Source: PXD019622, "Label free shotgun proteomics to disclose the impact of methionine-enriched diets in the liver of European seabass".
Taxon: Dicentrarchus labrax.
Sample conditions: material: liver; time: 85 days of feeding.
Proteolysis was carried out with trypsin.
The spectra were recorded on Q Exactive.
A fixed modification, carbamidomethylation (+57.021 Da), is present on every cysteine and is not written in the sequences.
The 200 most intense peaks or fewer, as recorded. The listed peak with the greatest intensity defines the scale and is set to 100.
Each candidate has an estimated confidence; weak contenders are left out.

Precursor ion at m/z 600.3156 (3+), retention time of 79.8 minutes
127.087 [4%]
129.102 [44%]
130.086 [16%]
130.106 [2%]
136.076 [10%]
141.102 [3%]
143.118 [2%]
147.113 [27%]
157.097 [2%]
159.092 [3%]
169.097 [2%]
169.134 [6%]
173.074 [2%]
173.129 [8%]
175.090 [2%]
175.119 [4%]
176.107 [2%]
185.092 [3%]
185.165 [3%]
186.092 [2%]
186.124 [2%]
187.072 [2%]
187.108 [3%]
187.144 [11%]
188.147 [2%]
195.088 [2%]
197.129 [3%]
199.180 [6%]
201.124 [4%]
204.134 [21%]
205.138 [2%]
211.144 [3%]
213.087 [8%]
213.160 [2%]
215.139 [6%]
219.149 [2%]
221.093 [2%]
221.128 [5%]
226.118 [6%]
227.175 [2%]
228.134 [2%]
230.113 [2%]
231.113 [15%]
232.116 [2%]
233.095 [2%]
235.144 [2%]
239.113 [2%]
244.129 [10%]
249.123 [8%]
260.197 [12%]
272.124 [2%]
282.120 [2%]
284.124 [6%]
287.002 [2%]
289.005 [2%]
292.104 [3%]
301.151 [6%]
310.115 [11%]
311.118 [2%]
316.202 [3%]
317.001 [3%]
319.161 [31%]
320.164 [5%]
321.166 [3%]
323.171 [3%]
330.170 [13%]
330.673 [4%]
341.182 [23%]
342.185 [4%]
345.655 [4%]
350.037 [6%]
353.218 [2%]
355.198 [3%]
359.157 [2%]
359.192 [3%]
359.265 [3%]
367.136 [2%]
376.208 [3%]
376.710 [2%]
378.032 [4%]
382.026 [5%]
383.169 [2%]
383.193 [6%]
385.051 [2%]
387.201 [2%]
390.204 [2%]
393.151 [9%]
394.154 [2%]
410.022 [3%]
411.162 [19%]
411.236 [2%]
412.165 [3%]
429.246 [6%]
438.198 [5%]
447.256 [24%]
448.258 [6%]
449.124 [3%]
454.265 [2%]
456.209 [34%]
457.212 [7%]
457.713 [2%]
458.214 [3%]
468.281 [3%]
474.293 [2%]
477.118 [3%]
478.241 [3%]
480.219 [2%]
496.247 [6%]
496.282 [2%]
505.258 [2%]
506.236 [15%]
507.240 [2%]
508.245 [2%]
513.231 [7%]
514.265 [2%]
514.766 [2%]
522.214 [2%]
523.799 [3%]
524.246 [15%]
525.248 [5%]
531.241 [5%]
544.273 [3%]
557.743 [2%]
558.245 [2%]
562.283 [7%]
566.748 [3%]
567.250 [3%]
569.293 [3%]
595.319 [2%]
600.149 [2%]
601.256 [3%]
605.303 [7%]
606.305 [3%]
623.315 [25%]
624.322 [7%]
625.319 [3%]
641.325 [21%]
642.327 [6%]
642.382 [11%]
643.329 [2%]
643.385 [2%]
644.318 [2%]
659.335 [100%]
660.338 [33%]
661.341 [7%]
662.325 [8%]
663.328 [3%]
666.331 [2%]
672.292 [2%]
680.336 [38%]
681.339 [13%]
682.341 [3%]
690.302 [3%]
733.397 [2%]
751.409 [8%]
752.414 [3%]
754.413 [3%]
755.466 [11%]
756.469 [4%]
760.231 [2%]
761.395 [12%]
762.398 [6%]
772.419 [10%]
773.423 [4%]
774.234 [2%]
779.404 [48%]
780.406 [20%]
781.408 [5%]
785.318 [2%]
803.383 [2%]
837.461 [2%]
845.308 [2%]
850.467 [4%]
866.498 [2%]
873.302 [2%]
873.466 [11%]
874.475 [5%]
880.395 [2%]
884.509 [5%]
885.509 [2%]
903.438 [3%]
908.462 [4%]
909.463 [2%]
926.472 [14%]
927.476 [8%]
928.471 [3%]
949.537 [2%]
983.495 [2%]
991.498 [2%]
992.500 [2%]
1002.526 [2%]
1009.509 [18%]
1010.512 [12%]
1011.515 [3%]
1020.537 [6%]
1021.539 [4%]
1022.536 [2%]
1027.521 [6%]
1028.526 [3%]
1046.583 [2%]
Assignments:
147.113 → y1 +K
204.134 → y2 +G
319.161 → y3 +D
447.256 → y4 +K
562.283 → y5 +D
659.335 → y6 +P
330.170 → y6(2+)
772.419 → y7 +I
873.466 → y8 +T
1020.537 → y9 +F
310.115 → b3 +DGH
411.162 → b4 +T
524.246 → b5 +I
623.315 → b6 +V
680.336 → b7 +G
779.404 → b8 +V
390.204 → b8(2+)
926.472 → b9 +F
1027.521 → b10 +T
514.265 → b10(2+)
129.102 → y1-H2O
130.086 → y1-NH3
186.124 → y2-H2O
187.108 → y2-NH3
301.151 → y3-H2O
429.246 → y4-H2O
544.273 → y5-H2O
641.325 → y6-H2O
754.413 → y7-H2O
1002.526 → y9-H2O
292.104 → b3-H2O
393.151 → b4-H2O
506.236 → b5-H2O
605.303 → b6-H2O
662.325 → b7-H2O
761.395 → b8-H2O
908.462 → b9-H2O
1009.509 → b10-H2O
505.258 → b10-H2O(2+)
282.120 → a3
383.169 → a4
595.319 → a6
751.409 → a8
157.097 → internal VG
185.092 → internal PD-CO
185.165 → internal IV-CO
187.144 → internal TI-CO
195.088 → internal GH
197.129 → internal TI-H2O
211.144 → internal IP
213.087 → internal PD
213.160 → internal IV
215.139 → internal TI
221.128 → internal FT-CO
231.113 → internal FT-H2O
239.113 → internal HT
244.129 → internal DK
249.123 → internal FT
341.182 → internal PDK
359.157 → internal DKD
454.265 → internal IPDK
456.209 → internal PDKD
513.231 → internal PDKDG
130.106 → y1-H2O iso1
188.147 → internal TI-CO iso1
205.138 → y2 iso1
232.116 → internal FT-H2O iso1
311.118 → b3 iso1
320.164 → y3 iso1
330.673 → y6(2+) iso1
342.185 → internal PDK iso1
394.154 → b4-H2O iso1
412.165 → b4 iso1
448.258 → y4 iso1
457.212 → internal PDKD iso1
458.214 → internal PDKD iso2
507.240 → b5-H2O iso1
525.248 → b5 iso1
606.305 → b6-H2O iso1
624.322 → b6 iso1
642.327 → y6-H2O iso1
643.329 → y6-H2O iso2
660.338 → y6 iso1
661.341 → y6 iso2
663.328 → b7-H2O iso1
681.339 → b7 iso1
682.341 → b7 iso2
752.414 → a8 iso1
762.398 → b8-H2O iso1
773.423 → y7 iso1
780.406 → b8 iso1
781.408 → b8 iso2
874.475 → y8 iso1
909.463 → b9-H2O iso1
927.476 → b9 iso1
1010.512 → b10-H2O iso1
1011.515 → b10-H2O iso2
1021.539 → y9 iso1
1022.536 → y9 iso2
1028.526 → b10 iso1
Top candidate: DGHTIVGVFTIPDKDGK (prob. 0.99)
PTMs: none | Molecular formula: C80H127N21O26 | Share of listed intensity explained: 75% | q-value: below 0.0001 | Protein match: formyltetrahydrofolate dehydrogenase (aldh1l1, A0A8C4HCS5) | Residues the ladder does not order: D1-H3